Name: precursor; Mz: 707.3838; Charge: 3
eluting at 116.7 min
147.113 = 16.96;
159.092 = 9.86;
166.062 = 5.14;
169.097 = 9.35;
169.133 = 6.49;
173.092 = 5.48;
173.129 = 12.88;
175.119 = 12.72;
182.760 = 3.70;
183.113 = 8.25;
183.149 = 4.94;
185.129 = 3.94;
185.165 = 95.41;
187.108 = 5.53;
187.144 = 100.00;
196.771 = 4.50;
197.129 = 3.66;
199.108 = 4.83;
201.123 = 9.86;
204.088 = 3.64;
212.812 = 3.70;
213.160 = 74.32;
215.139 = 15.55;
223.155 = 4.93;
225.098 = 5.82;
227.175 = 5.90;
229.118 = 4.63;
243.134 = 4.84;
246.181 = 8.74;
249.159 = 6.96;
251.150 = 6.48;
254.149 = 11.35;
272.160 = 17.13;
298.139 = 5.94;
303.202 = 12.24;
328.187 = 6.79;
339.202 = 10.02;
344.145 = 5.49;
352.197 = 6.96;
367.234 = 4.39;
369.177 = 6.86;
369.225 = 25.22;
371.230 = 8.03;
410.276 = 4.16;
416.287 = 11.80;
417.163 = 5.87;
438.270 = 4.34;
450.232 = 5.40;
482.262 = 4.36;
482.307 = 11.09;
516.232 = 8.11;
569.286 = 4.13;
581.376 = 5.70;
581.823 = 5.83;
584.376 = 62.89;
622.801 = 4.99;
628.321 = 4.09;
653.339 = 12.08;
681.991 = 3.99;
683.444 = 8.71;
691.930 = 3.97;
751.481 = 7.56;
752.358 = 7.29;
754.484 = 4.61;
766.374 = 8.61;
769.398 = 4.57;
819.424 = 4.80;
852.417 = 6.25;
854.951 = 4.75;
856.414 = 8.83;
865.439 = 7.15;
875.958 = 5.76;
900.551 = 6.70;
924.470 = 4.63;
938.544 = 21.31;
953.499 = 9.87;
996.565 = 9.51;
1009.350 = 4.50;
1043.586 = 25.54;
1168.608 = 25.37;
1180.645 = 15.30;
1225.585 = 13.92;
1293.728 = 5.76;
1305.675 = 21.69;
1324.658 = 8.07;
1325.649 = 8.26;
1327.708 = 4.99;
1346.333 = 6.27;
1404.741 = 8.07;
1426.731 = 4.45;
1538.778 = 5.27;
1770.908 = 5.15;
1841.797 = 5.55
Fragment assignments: 187.14 -> a2, 1168.61 -> y11, 369.23 -> y3, 1305.68 -> y12, 272.16 -> b3, 215.14 -> b2, 175.12 -> y1, 653.34 -> y12²⁺, 254.15 -> b3-H2O, 482.31 -> y4, 953.50 -> y18²⁺, 996.57 -> y9, 1404.74 -> y13, 371.23 -> b4, 751.48 -> y7, 352.20 -> y3-NH3, 581.38 -> y5, 197.13 -> b2-H2O
Top candidate: TIGVLTMVHGDNMGLVLPPR
Match probability: 99%
PTMs: none; Calculated mass: 2119.1282 Da; Cleavages seen: 12 of 19; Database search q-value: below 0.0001; Protein: Bifunctional glutamate/proline--tRNA ligase (eprs1, A0A8C4NRT5); Species: Dicentrarchus labrax; Precursor neutral mass: 2119.130 Da

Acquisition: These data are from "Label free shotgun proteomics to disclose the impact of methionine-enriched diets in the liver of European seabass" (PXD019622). Taxon: Dicentrarchus labrax. Conditions of this sample: material: liver; time: 85 days of feeding. Enzyme used for proteolysis: trypsin. The mass spectrometer used for acquisition was Q Exactive.